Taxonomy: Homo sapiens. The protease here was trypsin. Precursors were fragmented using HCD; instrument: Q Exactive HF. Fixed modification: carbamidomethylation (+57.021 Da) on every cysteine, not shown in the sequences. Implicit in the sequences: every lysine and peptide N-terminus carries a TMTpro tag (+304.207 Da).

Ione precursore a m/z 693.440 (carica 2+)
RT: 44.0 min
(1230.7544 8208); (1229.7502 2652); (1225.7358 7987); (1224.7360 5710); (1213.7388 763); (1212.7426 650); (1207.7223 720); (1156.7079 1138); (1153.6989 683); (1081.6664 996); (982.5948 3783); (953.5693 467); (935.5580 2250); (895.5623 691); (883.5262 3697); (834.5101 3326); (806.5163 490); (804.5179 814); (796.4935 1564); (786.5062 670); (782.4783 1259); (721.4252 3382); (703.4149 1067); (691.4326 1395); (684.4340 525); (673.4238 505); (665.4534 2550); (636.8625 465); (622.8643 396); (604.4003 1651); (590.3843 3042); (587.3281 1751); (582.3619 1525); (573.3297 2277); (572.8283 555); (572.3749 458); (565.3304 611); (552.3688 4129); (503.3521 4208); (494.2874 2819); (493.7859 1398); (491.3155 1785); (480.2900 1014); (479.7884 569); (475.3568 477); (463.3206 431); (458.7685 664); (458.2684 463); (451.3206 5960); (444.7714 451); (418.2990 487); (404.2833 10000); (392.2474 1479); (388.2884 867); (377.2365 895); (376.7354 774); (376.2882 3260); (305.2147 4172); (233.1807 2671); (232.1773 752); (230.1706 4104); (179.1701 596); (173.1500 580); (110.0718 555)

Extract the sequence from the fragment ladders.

Converting the precursor at m/z 693.440 (2+) to neutral mass gives 1384.865 Da.

y series | from C-terminus | start H2O + H+ (19.018):
y1 451.3206: +432.3028 = K(+304.21)
y2 552.3688: +101.0482 = T
y3 665.4534: +113.0846 = L/I
y4 796.4935: +131.0401 = M
y5 883.5262: +87.0327 = S
y6 982.5948: +99.0686 = V
Delta (MH+ - last y): 403.28 = V with the terminal +304.21

The b ions, taken from the N-terminus, build up from a proton (1.007):
b1 404.2833: +403.2760 = V with the terminal +304.21
b2 503.3521: +99.0688 = V
b3 590.3843: +87.0322 = S
b4 721.4252: +131.0409 = M
b5 834.5101: +113.0849 = L/I
b6 935.5580: +101.0479 = T
What remains between the final b ion and the whole peptide (MH+, less water)? 432.30 = K(+304.21)

The peptide assignment is VVSMLTK, for which the calculated mass is 1384.861 Da. The masses do not tell L from I, so that choice is not read from the ladders.

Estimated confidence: 0.99
Annotation: b1 (404.2833) | y1 (451.3206) | b2 (503.3521) | whole tag (305.2147) | y2 (552.3688) | y6 (982.5948) | y5 (883.5262) | b4 (721.4252) | b5 (834.5101) | a1 (376.2882) | b3 (590.3843) | y3 (665.4534) | b6 (935.5580) | y4 (796.4935) | b4-H2O (703.4149) | precursor-H2O^2 (684.4340) | a5 (806.5163) | a2 (475.3568) | b3-H2O (572.3749)